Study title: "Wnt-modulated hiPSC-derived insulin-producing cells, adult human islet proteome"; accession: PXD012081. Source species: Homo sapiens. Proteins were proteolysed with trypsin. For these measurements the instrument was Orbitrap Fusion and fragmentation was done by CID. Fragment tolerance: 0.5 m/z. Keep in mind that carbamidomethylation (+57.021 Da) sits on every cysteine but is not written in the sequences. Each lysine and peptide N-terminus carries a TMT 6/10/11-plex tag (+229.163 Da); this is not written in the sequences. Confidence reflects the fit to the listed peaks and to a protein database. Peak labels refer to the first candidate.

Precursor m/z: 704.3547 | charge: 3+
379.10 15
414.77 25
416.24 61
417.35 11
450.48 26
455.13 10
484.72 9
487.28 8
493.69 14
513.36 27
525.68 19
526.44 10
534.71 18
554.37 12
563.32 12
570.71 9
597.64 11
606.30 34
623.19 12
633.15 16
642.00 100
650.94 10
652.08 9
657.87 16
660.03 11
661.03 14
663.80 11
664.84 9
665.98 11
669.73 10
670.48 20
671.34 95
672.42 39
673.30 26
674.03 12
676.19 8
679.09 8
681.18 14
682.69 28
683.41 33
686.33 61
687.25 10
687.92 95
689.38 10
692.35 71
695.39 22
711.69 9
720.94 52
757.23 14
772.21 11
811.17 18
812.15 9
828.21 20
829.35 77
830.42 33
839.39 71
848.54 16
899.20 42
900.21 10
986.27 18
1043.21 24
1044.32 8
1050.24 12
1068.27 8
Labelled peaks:
* 416.24 = y4
* 487.28 = y5
* 671.34 = y7
* 772.21 = y8
* 829.35 = y9
* 1068.27 = y12
* 534.71 = y12²⁺
* 563.32 = y13²⁺
* 757.23 = b9
* 828.21 = b10
* 899.20 = b11
* 986.27 = b12
* 493.69 = b12²⁺
* 1043.21 = b13
* 570.71 = b14²⁺
* 606.30 = b15²⁺
* 670.48 = b17²⁺
* 720.94 = b18²⁺
* 848.54 = b21²⁺
* 839.39 = b21-H2O²⁺
* 642.00 = y15²⁺ or b16²⁺
* 417.35 = y4 isotope
* 672.42 = y7 isotope
* 830.42 = y9 isotope
* 1044.32 = b13 isotope
Match: GGGAGGGGGAASGPAAGTPSAPGSR - highly likely, 90%
Mods: only the fixed ones
Error: +3.2 ppm
Explained intensity: 52%
Organism: Homo sapiens
Neutral mass: 2110.042 Da